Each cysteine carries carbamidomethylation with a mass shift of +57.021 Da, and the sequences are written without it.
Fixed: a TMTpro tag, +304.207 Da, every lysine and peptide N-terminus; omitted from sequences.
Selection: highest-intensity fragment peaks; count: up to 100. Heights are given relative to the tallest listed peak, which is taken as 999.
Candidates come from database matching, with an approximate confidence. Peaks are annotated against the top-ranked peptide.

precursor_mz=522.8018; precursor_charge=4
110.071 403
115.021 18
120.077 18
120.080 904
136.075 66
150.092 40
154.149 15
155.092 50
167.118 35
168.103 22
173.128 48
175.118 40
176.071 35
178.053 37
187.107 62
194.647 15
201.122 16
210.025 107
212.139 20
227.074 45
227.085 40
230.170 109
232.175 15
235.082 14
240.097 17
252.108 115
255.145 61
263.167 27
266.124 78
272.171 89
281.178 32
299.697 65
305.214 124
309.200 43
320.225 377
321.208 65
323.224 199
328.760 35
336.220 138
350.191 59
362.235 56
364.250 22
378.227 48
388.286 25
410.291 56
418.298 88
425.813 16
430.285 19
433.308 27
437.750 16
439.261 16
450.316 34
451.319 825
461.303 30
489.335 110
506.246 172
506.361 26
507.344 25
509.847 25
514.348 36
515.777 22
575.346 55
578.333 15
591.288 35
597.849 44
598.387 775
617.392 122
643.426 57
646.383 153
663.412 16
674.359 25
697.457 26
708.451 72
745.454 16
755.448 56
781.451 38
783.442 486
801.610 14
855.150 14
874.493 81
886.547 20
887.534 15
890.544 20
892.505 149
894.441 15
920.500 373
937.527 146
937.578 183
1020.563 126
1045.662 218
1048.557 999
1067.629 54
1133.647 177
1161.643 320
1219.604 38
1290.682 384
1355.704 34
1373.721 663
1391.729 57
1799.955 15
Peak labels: {"y_1": 451.319, "y_2": 598.387, "y_2^2": 299.697, "y_3": 697.457, "b_1": 362.235, "b_2": 461.303, "b_3": 575.346, "b_4": 646.383, "b_5": 783.442, "b_6": 920.500, "b_7": 1048.557, "b_7^3": 350.191, "b_8": 1161.643, "b_9": 1290.682, "b_10": 1391.729, "b_7-H2O^2": 515.777, "b_10-H2O": 1373.721, "a_2": 433.308, "a_5": 755.448, "a_6": 892.505, "a_7": 1020.563, "a_8": 1133.647, "TV-CO internal": 173.128, "TV internal": 201.122, "HQ internal": 266.124, "H immonium": 110.071, "F immonium": 120.080, "intact tag": 305.214}
Candidate sequences:
* GVNAHHQIETVFK, confident
Theoretical neutral mass: 2087.1773 Da; Error: +0.4 ppm

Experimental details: enzyme=trypsin. Measured on Orbitrap Exploris 480. Fragments with a clear isotope pattern were recalculated as singly charged ions.